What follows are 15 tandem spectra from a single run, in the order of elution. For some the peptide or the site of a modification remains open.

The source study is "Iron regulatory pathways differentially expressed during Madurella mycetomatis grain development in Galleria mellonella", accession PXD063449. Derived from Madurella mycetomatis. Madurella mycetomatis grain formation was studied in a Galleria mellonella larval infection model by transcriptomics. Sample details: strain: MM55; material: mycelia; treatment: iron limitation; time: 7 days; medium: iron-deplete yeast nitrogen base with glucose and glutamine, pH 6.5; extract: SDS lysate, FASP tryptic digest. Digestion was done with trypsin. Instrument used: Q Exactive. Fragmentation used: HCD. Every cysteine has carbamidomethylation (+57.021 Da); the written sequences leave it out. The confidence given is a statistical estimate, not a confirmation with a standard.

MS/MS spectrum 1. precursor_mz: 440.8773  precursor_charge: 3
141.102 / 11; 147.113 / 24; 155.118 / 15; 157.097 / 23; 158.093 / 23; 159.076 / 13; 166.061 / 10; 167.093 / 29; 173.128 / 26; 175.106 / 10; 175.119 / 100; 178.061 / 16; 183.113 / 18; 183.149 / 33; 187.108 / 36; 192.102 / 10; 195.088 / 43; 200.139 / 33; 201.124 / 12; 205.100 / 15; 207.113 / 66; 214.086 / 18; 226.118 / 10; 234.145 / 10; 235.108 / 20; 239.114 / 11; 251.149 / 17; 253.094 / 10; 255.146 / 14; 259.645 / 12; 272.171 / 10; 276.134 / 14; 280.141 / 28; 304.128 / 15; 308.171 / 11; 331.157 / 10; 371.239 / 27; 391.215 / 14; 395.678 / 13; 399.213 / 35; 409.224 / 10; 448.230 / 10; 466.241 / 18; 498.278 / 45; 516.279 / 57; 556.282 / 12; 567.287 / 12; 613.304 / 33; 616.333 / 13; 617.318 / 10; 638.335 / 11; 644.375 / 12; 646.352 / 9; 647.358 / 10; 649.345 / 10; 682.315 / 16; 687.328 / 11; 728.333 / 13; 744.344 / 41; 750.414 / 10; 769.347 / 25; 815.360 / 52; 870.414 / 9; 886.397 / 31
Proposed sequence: LSSFASDDVSHR [0.99]
Precursor error: -0.4 ppm | Backbone bonds with an ion: 8 of 11 | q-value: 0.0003 | Stretches of unproven order: L1-S2, S3-F4, S10-H11
Interpreted peaks: 175.119: y1 +R; 399.213: y3 +SH; 498.278: y4 +V; 613.304: y5 +D; 728.333: y6 +D; 815.360: y7 +S; 886.397: y8 +A; 201.124: b2 +LS; 158.093: y1-NH3; 183.113: b2-H2O; 173.128: a2

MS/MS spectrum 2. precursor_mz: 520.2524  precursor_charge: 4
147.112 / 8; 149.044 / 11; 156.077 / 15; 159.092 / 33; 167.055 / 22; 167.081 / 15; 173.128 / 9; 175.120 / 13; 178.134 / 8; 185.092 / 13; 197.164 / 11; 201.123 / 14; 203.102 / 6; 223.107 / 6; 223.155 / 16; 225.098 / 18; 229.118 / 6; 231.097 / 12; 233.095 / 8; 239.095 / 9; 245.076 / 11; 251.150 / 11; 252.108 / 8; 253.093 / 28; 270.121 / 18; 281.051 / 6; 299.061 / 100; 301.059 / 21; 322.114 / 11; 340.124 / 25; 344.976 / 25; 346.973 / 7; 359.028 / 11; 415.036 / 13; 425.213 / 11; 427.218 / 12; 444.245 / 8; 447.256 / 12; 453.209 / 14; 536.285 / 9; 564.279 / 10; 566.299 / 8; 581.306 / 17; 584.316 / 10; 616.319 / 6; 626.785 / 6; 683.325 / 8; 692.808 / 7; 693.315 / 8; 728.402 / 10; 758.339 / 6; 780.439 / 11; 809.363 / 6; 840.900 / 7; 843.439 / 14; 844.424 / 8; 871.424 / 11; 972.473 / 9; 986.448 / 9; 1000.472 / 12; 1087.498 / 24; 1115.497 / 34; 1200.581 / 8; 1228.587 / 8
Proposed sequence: KLSDHIDEITREQGGEHN [0.60]; other [0.40]
Interpreted peaks: 270.121: y2 +HN; 692.808: y12(2+); 444.245: b4; 581.306: b5 +H; 252.108: y2-H2O; 253.093: y2-NH3; 626.785: y11-NH3(2+); 809.363: y14-NH3(2+); 427.218: b4-NH3; 564.279: b5-NH3; 693.315: y12(2+) 13C

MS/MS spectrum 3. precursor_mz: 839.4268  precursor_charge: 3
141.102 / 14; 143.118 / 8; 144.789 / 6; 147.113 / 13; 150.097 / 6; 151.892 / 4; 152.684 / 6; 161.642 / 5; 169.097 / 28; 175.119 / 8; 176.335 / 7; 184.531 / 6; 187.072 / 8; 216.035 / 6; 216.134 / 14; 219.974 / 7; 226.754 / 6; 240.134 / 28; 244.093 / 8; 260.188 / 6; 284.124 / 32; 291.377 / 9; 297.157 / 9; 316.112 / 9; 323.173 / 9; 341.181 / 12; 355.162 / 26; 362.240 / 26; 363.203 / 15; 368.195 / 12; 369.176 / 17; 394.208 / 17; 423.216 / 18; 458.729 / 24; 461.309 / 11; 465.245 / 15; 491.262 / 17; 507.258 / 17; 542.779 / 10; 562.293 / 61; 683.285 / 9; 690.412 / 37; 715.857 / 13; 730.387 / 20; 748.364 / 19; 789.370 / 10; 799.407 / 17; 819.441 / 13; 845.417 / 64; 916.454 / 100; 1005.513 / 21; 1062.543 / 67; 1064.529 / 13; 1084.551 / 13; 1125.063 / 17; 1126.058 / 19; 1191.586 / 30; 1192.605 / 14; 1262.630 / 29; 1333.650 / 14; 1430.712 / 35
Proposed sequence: AVPPPAQAPADAPAAEGGEEGATVSKK [0.90]
Precursor error: +1.2 ppm | Backbone bonds with an ion: 12 of 26 | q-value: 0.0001 | Stretches of unproven order: A1-P3, P4-A12, G18-E19, G21-T23, S25-K26
Interpreted peaks: 147.113: y1 +K; 362.240: y3 +SK; 461.309: y4 +V; 690.412: y7 +GAT; 819.441: y8 +E; 1005.513: y10 +GE; 1062.543: y11 +G; 1191.586: y12 +E; 1262.630: y13 +A; 1333.650: y14 +A; 1430.712: y15 +P; 715.857: y15(2+); 1125.063: y24(2+); 143.118: a2; 240.134: int APA; 244.093: int EGG; 284.124: int PAD; 297.157: int PAQ; 316.112: int GEE; 355.162: int APAD; 363.203: int PPPA; 368.195: int PAQA; 369.176: int PAAE; 394.208: int PPAQ; 465.245: int PPAQA; 491.262: int PPPAQ

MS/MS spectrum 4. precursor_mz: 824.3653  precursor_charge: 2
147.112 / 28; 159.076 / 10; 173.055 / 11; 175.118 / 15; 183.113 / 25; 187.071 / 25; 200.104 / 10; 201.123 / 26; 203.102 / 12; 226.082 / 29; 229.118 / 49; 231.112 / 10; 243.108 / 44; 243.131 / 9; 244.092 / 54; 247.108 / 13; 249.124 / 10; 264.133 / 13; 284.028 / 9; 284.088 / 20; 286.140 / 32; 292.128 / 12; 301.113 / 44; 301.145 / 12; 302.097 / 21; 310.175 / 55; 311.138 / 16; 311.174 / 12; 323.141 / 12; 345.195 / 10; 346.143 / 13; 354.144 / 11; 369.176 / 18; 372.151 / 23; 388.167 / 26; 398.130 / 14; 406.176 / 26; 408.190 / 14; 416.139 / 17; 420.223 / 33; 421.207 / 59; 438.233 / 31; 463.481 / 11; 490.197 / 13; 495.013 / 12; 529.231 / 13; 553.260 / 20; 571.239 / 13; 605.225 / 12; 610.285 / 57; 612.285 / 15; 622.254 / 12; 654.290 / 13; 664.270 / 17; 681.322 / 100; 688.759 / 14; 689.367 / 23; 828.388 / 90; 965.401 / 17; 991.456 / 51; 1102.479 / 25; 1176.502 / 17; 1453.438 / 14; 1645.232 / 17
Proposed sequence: LDGENQYFAGDQYK [0.99]
Precursor error: -3.2 ppm | Backbone bonds with an ion: 11 of 13 | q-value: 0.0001 | Stretches of unproven order: L1-D2, E4-N5
Interpreted peaks: 147.112: y1 +K; 310.175: y2 +Y; 438.233: y3 +Q; 553.260: y4 +D; 610.285: y5 +G; 681.322: y6 +A; 828.388: y7 +F; 991.456: y8 +Y; 229.118: b2 +LD; 286.140: b3 +G; 529.231: b5 +EN; 420.223: y3-H2O; 421.207: y3-NH3; 1102.479: y9-NH3; 201.123: a2; 159.076: int GE-CO; 173.055: int DG; 187.071: int GE; 226.082: int EN-H2O; 243.108: int NQ; 244.092: int EN; 264.133: int QY-CO; 284.088: int DGE-H2O; 292.128: int QY; 301.113: int GEN; 302.097: int DGE; 311.138: int YF; 354.144: int ENQ-H2O; 372.151: int ENQ; 416.139: int DGEN

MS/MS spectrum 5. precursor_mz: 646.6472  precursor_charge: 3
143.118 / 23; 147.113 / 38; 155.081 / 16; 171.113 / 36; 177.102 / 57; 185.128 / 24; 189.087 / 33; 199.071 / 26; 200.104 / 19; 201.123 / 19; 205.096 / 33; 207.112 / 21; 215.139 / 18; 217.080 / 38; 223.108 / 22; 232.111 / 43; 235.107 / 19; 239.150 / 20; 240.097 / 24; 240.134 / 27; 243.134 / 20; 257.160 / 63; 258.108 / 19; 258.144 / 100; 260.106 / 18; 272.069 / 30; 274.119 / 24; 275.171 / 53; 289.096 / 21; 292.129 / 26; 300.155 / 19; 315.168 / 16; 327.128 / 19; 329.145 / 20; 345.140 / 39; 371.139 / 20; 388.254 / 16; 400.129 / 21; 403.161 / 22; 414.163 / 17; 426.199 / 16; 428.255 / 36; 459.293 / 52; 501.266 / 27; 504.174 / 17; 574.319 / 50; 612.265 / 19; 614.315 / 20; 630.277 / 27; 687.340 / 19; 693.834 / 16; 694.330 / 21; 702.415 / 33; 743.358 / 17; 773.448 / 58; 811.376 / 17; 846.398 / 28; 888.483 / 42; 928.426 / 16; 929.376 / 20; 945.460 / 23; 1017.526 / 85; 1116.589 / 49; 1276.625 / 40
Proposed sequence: LGFSEQCVEDAKDAIQK [0.99]
Precursor error: -0.1 ppm | Backbone bonds with an ion: 12 of 16 | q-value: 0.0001 | Stretches of unproven order: L1-G2, F3-Q6
Interpreted peaks: 147.113: y1 +K; 275.171: y2 +Q; 388.254: y3 +I; 459.293: y4 +A; 574.319: y5 +D; 702.415: y6 +K; 773.448: y7 +A; 888.483: y8 +D; 1017.526: y9 +E; 1116.589: y10 +V; 1276.625: y11 +C; 171.113: b2 +LG; 257.160: y2-H2O; 258.144: y2-NH3; 693.834: y12-H2O(2+); 694.330: y12-NH3(2+); 143.118: a2; 274.119: int GFS-H2O; 292.129: int GFS; 300.155: int DAI; 315.168: int DAK; 327.128: int SEQ-H2O; 345.140: int SEQ; 504.174: int CVED

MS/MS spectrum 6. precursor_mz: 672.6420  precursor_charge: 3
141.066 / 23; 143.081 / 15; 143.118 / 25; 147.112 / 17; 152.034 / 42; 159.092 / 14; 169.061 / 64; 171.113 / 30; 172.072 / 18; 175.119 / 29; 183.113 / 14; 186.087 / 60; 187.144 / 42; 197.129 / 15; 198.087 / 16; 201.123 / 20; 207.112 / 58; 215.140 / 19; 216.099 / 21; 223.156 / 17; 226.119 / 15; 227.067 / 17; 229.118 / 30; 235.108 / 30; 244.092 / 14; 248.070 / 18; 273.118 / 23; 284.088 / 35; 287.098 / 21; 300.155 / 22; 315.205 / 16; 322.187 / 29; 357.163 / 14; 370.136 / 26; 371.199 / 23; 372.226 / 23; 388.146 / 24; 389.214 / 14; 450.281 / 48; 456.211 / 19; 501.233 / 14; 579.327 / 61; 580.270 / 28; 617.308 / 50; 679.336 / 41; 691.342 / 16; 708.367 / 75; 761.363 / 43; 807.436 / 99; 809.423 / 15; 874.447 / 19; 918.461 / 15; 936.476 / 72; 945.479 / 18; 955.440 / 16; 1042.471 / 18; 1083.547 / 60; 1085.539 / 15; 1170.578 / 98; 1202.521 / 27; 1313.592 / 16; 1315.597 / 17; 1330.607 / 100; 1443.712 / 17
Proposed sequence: GQDGNTLCSFEVEEFRK [0.99]
Precursor error: -0.6 ppm | Backbone bonds with an ion: 10 of 16 | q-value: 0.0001 | Stretches of unproven order: G1-Q2, D3-L7, F15-R16
Interpreted peaks: 147.112: y1 +K; 450.281: y3 +FR; 579.327: y4 +E; 708.367: y5 +E; 807.436: y6 +V; 936.476: y7 +E; 1083.547: y8 +F; 1170.578: y9 +S; 1330.607: y10 +C; 186.087: b2 +GQ; 691.342: y5-NH3; 918.461: y7-H2O; 1313.592: y10-NH3; 169.061: b2-NH3; 284.088: b3-NH3; 273.118: a3; 172.072: int GN; 187.144: int TL-CO; 197.129: int TL-H2O; 198.087: int NT-H2O; 201.123: int EV-CO; 207.112: int SF-CO; 215.140: int TL; 216.099: int NT; 229.118: int EV; 235.108: int SF; 244.092: int QD; 248.070: int CS; 287.098: int DGN; 388.146: int DGNT

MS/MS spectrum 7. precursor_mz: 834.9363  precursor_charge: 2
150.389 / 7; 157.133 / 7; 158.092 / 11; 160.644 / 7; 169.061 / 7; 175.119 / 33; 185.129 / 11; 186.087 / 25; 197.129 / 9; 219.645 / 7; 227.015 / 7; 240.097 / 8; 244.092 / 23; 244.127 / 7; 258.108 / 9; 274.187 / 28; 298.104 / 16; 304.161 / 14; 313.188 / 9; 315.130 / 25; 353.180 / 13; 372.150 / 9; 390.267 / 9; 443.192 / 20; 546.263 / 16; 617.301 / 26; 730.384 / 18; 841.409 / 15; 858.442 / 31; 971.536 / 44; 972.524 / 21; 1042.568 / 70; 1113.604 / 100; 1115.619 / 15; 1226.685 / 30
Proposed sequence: ANEQLAALQLANQER [0.99]
Precursor error: -0.6 ppm | Backbone bonds with an ion: 11 of 14 | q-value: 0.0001 | Stretches of unproven order: A1-N2, A7-L8, N12-Q13
Interpreted peaks: 175.119: y1 +R; 304.161: y2 +E; 546.263: y4 +NQ; 617.301: y5 +A; 730.384: y6 +L; 858.442: y7 +Q; 1042.568: y9 +AL; 1113.604: y10 +A; 1226.685: y11 +L; 186.087: b2 +AN; 315.130: b3 +E; 443.192: b4 +Q; 841.409: y7-NH3; 169.061: b2-NH3; 298.104: b3-NH3; 158.092: a2; 157.133: int LA-CO; 185.129: int LA; 240.097: int EQ-H2O; 244.092: int NE; 258.108: int EQ; 313.188: int QLA; 372.150: int NEQ

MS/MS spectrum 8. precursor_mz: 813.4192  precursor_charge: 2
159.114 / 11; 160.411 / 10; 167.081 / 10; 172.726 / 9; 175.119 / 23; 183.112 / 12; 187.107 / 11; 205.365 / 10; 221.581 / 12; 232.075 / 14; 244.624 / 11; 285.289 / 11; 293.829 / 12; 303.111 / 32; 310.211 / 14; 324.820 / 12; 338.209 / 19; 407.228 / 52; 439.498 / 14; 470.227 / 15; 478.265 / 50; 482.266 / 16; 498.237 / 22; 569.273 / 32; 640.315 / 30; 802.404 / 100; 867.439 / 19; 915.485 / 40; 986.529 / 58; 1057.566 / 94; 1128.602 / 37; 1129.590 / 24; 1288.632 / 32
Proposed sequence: (pyro)-QLICAAAIGTRPEDK [0.90]
Precursor error: -0.3 ppm | Backbone bonds with an ion: 6 of 14 | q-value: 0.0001 | Stretches of unproven order: Q1-I3, G9-K15
Interpreted peaks: 802.404: y7; 915.485: y8 +I; 986.529: y9 +A; 1057.566: y10 +A; 1128.602: y11 +A; 1288.632: y12 +C; 338.209: b3 +(pyro)-QLI; 498.237: b4 +C; 569.273: b5 +A; 640.315: b6 +A; 470.227: y4-H2O; 310.211: a3; 232.075: int CA; 303.111: int CAA

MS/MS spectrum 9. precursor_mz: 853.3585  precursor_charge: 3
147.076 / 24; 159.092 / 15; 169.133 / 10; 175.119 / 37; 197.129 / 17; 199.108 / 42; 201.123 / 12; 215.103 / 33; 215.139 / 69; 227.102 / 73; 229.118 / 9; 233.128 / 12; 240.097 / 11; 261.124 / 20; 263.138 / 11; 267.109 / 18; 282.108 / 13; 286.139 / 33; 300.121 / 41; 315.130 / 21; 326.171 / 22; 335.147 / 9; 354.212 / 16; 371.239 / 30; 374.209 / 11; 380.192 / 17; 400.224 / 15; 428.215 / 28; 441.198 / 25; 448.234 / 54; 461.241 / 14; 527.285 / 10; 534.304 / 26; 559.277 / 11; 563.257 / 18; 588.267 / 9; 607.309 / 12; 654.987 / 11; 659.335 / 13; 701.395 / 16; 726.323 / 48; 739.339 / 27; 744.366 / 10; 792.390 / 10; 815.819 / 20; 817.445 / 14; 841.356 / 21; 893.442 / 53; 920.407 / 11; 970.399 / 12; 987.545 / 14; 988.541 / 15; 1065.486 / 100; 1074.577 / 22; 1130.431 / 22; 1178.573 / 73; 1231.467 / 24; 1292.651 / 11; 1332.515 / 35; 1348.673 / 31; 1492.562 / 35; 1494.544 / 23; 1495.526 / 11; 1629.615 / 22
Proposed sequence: ELPEVDFVHCTTCEDYDLCR [0.99]
Precursor error: -0.9 ppm | Backbone bonds with an ion: 12 of 19 | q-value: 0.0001 | Stretches of unproven order: E1-V8
Interpreted peaks: 175.119: y1 +R; 335.147: y2 +C; 448.234: y3 +L; 563.257: y4 +D; 726.323: y5 +Y; 841.356: y6 +D; 970.399: y7 +E; 1130.431: y8 +C; 1231.467: y9 +T; 1332.515: y10 +T; 1492.562: y11 +C; 1629.615: y12 +H; 215.139: a2; 326.171: int PEV; 441.198: int PEVD; 461.241: int VDFV; 588.267: int PEVDF
Probably co-isolated: VDAAGLLGDTEEYPVR/2 at m/z 852.92, with 215.103: b2; 286.139: b3; 371.239: y3; 527.285: b6; 534.304: y4; 792.390: y6; 893.442: y7; 1065.486: y9; 1178.573: y10; 1348.673: y12

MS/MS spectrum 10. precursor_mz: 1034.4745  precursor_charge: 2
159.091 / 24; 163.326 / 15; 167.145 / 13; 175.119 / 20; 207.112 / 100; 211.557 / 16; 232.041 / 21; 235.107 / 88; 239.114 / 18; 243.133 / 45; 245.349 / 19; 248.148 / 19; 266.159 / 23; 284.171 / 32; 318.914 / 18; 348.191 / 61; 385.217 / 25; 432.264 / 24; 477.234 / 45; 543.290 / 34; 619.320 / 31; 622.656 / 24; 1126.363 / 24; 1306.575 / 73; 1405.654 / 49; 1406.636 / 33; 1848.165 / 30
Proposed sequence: SFIEWVGEFNSNDSATHK [0.90]
Precursor error: +0.5 ppm | Backbone bonds with an ion: 8 of 17 | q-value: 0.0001 | Stretches of unproven order: S1-F2, G7-D13, S14-A15, H17-K18
Interpreted peaks: 284.171: y2 +HK; 385.217: y3 +T; 543.290: y5 +SA; 1306.575: y12; 1405.654: y13 +V; 235.107: b2 +SF; 348.191: b3 +I; 477.234: b4 +E; 266.159: y2-H2O; 207.112: a2; 239.114: int TH; 243.133: int IE; 159.091: imm W

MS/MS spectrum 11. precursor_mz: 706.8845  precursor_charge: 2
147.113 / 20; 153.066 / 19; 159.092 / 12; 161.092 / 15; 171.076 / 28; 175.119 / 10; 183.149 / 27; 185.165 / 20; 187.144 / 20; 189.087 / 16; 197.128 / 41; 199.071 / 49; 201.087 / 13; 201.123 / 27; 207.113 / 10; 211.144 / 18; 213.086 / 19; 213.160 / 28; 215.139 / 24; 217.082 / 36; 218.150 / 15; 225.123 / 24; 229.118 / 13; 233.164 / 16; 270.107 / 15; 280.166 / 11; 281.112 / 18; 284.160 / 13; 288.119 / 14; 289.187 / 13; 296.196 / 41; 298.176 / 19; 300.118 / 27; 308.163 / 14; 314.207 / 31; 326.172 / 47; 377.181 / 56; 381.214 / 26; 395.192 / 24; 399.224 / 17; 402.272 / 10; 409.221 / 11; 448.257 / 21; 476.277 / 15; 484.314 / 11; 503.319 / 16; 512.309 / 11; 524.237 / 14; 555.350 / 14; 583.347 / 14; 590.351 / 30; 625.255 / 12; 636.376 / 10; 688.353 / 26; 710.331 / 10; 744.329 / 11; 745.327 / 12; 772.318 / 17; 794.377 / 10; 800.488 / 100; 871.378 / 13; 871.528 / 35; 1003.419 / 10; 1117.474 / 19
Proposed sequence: (pyro)-QITSEAPLSTLAAK [0.99]
Precursor error: -1.0 ppm | Backbone bonds with an ion: 11 of 13 | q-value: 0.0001 | Stretches of unproven order: Q1-I2, S4-E5
Interpreted peaks: 147.113: y1 +K; 218.150: y2 +A; 289.187: y3 +A; 402.272: y4 +L; 503.319: y5 +T; 590.351: y6 +S; 800.488: y8 +PL; 871.528: y9 +A; 225.123: b2 +(pyro)-QI; 326.172: b3 +T; 710.331: b7; 201.123: y2-NH3; 207.113: b2-H2O; 308.163: b3-H2O; 395.192: b4-H2O; 524.237: b5-H2O; 197.128: a2; 298.176: a3; 270.107: int SEA-H2O; 288.119: int SEA; 399.224: int PLST; 512.309: int PLSTL; 583.347: int PLSTLA

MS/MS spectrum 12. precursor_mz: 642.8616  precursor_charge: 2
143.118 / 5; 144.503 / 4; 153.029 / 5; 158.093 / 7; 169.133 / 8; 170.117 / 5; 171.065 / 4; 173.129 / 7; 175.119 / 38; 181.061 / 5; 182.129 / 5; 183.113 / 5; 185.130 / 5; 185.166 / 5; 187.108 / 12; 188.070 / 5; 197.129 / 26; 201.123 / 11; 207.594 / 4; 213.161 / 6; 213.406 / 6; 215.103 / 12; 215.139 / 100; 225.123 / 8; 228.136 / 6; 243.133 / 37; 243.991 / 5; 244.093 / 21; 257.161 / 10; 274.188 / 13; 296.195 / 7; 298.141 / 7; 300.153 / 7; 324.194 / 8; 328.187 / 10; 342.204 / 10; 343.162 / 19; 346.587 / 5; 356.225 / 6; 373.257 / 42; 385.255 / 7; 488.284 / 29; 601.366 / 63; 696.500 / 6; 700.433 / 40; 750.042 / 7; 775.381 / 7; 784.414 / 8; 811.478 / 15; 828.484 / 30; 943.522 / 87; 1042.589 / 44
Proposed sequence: ELVDQVLDVVR [0.99]
Precursor error: +0.1 ppm | Backbone bonds with an ion: 9 of 10 | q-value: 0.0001 | Stretches of unproven order: E1-L2
Interpreted peaks: 175.119: y1 +R; 274.188: y2 +V; 373.257: y3 +V; 488.284: y4 +D; 601.366: y5 +L; 700.433: y6 +V; 828.484: y7 +Q; 943.522: y8 +D; 1042.589: y9 +V; 243.133: b2 +EL; 342.204: b3 +V; 158.093: y1-NH3; 257.161: y2-NH3; 356.225: y3-NH3; 811.478: y7-NH3; 225.123: b2-H2O; 324.194: b3-H2O; 215.139: a2; 185.166: int LV-CO; 187.108: int VD-CO; 213.161: int LV; 215.103: int VD; 228.136: int QV; 244.093: int DQ; 328.187: int LVD; 343.162: int VDQ

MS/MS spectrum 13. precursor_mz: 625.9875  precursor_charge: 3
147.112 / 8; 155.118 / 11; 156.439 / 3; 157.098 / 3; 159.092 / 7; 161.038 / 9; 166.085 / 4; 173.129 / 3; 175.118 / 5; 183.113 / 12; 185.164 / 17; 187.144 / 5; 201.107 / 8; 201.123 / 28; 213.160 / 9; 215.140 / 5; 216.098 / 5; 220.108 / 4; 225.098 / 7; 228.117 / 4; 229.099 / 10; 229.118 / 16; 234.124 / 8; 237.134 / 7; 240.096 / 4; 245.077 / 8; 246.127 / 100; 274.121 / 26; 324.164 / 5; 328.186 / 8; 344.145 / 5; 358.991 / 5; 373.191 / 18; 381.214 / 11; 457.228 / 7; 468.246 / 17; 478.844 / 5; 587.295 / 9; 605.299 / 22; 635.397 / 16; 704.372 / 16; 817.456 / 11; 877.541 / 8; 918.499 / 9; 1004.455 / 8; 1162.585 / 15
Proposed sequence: CLVLDLDETLVHSSFK [0.99]
Precursor error: -2.2 ppm | Backbone bonds with an ion: 10 of 15 | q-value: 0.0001 | Stretches of unproven order: C1-L2, L4-L6, D7-E8, S14-F15
Interpreted peaks: 147.112: y1 +K; 381.214: y3 +SF; 468.246: y4 +S; 605.299: y5 +H; 704.372: y6 +V; 817.456: y7 +L; 918.499: y8 +T; 1162.585: y10 +DE; 274.121: b2 +CL; 373.191: b3 +V; 587.295: y5-H2O; 246.127: a2; 185.164: int LV-CO; 187.144: int TL-CO; 201.123: int LD-CO; 213.160: int LV; 215.140: int TL; 225.098: int HS; 229.118: int LD; 237.134: int VH; 245.077: int DE; 324.164: int VHS; 328.186: int VLD; 344.145: int DLD; 457.228: int LDLD

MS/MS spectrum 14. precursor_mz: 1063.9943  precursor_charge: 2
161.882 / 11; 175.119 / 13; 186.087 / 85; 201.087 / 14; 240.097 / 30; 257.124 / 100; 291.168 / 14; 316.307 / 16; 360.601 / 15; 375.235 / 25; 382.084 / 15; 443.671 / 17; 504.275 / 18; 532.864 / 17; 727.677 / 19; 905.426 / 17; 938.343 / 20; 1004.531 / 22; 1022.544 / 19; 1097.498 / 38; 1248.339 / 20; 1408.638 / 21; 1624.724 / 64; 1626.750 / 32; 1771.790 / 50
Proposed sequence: GQAVFSEEEEQEFLELSR [0.90]
Precursor error: -3.0 ppm | Backbone bonds with an ion: 8 of 17 | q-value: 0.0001 | Stretches of unproven order: G1-Q2, S6-E7, E8-L14, L16-S17
Interpreted peaks: 175.119: y1 +R; 375.235: y3 +LS; 504.275: y4 +E; 1408.638: y11; 1624.724: y13 +SE; 1771.790: y14 +F; 186.087: b2 +GQ; 257.124: b3 +A; 240.097: b3-NH3

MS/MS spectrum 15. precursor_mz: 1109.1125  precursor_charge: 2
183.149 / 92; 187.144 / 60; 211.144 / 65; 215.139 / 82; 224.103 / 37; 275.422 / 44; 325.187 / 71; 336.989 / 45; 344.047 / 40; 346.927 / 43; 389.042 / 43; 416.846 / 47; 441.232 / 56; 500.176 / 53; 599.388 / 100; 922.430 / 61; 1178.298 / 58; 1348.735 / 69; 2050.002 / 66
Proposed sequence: TLTPIETLYETIGWPLNKK [0.60]; other [0.40]
Interpreted peaks: 599.388: y5; 1348.735: y11; 215.139: b2 +TL; 187.144: a2; 325.187: int PLN; 441.232: int TPIE